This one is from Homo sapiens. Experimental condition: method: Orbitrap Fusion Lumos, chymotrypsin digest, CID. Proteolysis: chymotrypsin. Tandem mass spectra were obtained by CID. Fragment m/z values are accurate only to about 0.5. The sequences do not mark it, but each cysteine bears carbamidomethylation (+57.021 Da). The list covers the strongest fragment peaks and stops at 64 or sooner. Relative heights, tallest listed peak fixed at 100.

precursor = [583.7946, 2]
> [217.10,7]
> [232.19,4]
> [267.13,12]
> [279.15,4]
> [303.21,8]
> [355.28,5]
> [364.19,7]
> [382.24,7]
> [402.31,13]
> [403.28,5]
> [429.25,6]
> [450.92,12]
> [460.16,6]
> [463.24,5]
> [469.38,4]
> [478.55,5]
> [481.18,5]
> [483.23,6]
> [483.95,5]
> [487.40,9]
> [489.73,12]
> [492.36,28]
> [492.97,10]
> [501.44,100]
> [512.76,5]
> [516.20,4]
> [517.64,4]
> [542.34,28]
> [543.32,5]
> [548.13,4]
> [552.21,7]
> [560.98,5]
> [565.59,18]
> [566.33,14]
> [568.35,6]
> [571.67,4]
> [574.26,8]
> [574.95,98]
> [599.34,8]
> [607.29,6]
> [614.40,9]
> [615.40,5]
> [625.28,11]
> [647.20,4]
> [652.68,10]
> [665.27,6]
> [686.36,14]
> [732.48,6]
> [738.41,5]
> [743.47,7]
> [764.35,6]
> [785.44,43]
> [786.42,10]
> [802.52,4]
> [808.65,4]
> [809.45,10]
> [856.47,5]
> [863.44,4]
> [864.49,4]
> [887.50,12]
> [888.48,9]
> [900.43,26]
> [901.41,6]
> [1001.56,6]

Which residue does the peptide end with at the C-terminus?
Phenylalanine, symbol F.

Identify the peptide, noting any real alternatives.
1) SGRQIGSVDTF (confidence 99%)

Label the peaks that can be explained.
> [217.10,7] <unassigned>
> [232.19,4] <unassigned>
> [267.13,12] <y2>
> [279.15,4] <unassigned>
> [303.21,8] <unassigned>
> [355.28,5] <unassigned>
> [364.19,7] <y3-H2O>
> [382.24,7] <y3>
> [402.31,13] <unassigned>
> [403.28,5] <unassigned>
> [429.25,6] <b4>
> [450.92,12] <b9++>
> [460.16,6] <unassigned>
> [463.24,5] <y4-H2O>
> [469.38,4] <unassigned>
> [478.55,5] <unassigned>
> [481.18,5] <y4>
> [483.23,6] <unassigned>
> [483.95,5] <unassigned>
> [487.40,9] <unassigned>
> [489.73,12] <unassigned>
> [492.36,28] <unassigned>
> [492.97,10] <unassigned>
> [501.44,100] <b10++>
> [512.76,5] <unassigned>
> [516.20,4] <unassigned>
> [517.64,4] <unassigned>
> [542.34,28] <b5>
> [543.32,5] <b5 isotope>
> [548.13,4] <unassigned>
> [552.21,7] <unassigned>
> [560.98,5] <unassigned>
> [565.59,18] <unassigned>
> [566.33,14] <unassigned>
> [568.35,6] <y5>
> [571.67,4] <unassigned>
> [574.26,8] <unassigned>
> [574.95,98] <parent-H2O++>
> [599.34,8] <b6>
> [607.29,6] <y6-H2O>
> [614.40,9] <unassigned>
> [615.40,5] <unassigned>
> [625.28,11] <y6>
> [647.20,4] <unassigned>
> [652.68,10] <unassigned>
> [665.27,6] <unassigned>
> [686.36,14] <b7>
> [732.48,6] <unassigned>
> [738.41,5] <y7>
> [743.47,7] <unassigned>
> [764.35,6] <unassigned>
> [785.44,43] <b8>
> [786.42,10] <b8 isotope>
> [802.52,4] <unassigned>
> [808.65,4] <unassigned>
> [809.45,10] <unassigned>
> [856.47,5] <unassigned>
> [863.44,4] <unassigned>
> [864.49,4] <unassigned>
> [887.50,12] <unassigned>
> [888.48,9] <unassigned>
> [900.43,26] <b9>
> [901.41,6] <b9 isotope>
> [1001.56,6] <b10>

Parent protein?
Sialidase-1 (NEU1, Q99519), residues 67 to 77.

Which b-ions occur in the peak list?
b4, b5, b6, b7, b8, b9 and b10.